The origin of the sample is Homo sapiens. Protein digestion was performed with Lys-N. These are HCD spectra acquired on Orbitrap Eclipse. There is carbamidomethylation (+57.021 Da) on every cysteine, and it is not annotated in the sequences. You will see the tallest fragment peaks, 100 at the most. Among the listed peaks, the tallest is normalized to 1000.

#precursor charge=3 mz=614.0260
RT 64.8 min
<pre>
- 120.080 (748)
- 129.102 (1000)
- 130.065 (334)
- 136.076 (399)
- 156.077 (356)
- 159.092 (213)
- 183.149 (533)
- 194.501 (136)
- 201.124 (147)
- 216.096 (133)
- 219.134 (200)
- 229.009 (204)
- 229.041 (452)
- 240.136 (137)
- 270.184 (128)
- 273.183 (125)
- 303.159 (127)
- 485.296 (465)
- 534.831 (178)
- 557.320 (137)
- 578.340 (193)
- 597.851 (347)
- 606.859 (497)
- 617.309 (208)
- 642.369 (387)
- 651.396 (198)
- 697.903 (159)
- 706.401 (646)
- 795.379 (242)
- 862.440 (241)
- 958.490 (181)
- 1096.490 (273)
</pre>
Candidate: KGVRTLTAAAVSGAQPILS - probable, 90%
Modifications: none
Mass error: -0.9 ppm
Intensity explained: 36%
Cleavages seen: 7 of 18
Protein's organism: Homo sapiens
Measured neutral mass: 1839.056 Da
Peak identities: 219.134 is y2+, 557.320 is y5+, 485.296 is b10++, 534.831 is b11++, 578.340 is b12++, 606.859 is b13++, 642.369 is b14++, 706.401 is b15++, 201.124 is y2-H2O+, 597.851 is b13-H2O++, 697.903 is b15-NH3++, 216.096 is SGA internal